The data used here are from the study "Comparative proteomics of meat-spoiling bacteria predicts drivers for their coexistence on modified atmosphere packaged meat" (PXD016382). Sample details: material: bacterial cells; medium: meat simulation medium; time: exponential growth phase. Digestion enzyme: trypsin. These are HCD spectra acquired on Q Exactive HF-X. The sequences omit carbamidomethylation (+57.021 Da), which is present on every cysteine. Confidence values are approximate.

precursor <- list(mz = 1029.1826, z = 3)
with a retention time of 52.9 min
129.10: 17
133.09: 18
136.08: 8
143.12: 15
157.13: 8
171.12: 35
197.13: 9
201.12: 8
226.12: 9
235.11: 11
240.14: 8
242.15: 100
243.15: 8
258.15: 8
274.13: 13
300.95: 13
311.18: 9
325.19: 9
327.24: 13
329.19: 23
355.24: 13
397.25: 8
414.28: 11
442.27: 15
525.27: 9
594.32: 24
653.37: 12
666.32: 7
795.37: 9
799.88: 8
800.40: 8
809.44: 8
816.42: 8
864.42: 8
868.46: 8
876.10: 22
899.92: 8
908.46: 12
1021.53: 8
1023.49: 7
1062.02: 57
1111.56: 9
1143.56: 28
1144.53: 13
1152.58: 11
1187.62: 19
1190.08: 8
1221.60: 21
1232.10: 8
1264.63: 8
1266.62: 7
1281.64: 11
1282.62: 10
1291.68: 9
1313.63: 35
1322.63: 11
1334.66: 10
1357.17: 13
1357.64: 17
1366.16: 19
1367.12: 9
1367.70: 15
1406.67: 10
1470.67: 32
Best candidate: GLALSW(ox)GVYPQVAEKPSSTDDM(ox)FNLATR
Estimated probability: 40%
Marked peaks: 1470.67 y13, 864.42 y15^2+, 1062.02 y19^2+, 1143.56 y20^2+, 1221.60 y22^2+, 1322.63 y23^2+, 1366.16 y24^2+, 171.12 b2, 242.15 b3, 355.24 b4, 442.27 b5, 1313.63 b24^2+, 1406.67 y13-CH4SO, 1111.56 y20-CH4SO^2+, 1357.64 y24-NH3^2+, 143.12 a2, 327.24 a4, 414.28 a5, 201.12 internal LS, 226.12 internal PQ, 240.14 internal EK-H2O, 258.15 internal EK, 311.18 internal AEK-H2O, 325.19 internal PQV, 329.19 internal AEK, 525.27 internal PQVAE, 653.37 internal PQVAEK, 136.08 Y immonium